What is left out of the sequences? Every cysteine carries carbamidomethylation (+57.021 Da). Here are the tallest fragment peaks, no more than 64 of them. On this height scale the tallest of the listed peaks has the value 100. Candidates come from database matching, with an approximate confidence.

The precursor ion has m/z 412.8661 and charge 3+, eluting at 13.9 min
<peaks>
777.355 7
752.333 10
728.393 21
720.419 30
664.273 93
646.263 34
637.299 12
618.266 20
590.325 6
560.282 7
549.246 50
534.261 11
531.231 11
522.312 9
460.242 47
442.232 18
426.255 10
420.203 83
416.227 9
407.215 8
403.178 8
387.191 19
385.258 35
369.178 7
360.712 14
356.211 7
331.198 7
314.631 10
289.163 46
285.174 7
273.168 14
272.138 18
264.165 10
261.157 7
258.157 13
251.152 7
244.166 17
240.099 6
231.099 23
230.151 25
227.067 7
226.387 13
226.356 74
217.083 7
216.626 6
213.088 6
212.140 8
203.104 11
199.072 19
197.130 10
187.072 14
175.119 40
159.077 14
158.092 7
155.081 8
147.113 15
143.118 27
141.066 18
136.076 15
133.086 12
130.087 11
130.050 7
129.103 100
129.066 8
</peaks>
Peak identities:
175.119: y1
289.163: y2
420.203: y3
549.246: y4
664.273: y5
777.355: y6
230.151: b2
331.198: b3
460.242: b4
158.092: y1-NH3
272.138: y2-NH3
403.178: y3-NH3
531.231: y4-H2O
646.263: y5-H2O
212.140: b2-H2O
442.232: b4-H2O
203.104: internal TE-CO
213.088: internal TE-H2O
231.099: internal TE
What it could be: {"TKTEIS[Formyl]EMNR": "90%"}
Calculated monoisotopic mass: 1235.5816 Da | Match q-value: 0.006 | Protein: Keratin, type II cytoskeletal 8 (KRT8, P05787) | Observed mass: 1235.576 Da | Residues whose order the peaks leave open: T1-K2

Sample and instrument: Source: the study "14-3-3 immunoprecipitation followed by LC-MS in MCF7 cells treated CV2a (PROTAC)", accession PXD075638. Sample source (organism): Homo sapiens. The sample: strain: MCF7; material: cells; extract: pan-14-3-3 immunoprecipitation. Protein digestion was performed with trypsin. Measured on Orbitrap Exploris 480 (HCD).